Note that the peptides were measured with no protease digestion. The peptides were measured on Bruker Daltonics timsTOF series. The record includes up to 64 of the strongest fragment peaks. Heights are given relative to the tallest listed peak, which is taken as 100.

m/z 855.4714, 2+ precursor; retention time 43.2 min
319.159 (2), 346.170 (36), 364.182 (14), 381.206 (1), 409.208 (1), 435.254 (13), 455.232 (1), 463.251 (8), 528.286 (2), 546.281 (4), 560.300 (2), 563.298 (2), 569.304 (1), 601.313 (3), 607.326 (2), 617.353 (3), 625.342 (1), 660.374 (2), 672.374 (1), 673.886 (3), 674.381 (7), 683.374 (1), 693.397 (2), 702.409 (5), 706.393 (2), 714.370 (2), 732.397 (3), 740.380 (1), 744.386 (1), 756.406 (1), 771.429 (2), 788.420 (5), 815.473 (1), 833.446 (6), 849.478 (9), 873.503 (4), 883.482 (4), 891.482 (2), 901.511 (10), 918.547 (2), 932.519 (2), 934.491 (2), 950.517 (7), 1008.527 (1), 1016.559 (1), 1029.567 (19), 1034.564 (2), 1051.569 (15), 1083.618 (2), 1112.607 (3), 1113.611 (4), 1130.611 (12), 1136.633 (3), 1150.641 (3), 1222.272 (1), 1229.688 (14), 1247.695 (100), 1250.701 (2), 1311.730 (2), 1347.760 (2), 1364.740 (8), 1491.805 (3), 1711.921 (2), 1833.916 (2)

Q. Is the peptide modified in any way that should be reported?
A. None.

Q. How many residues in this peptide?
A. The peptide has 15 residues.

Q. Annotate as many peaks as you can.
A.
702.409 y6
849.478 y7
950.517 y8
1051.569 y9
1150.641 y10
1247.695 y11
673.886 y12 2+
364.182 b3
463.251 b4
560.300 b5
1008.527 b9
1136.633 b10
1250.701 b11
1491.805 b13
932.519 y8-H2O
1034.564 y9-NH3
1229.688 y11-H2O
346.170 b3-H2O
788.420 b14-NH3 2+
435.254 a4
546.281 int. PVTTF
674.381 int. PVTTFK

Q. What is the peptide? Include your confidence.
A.
1) VTYVPVTTFKNLQTV 0.99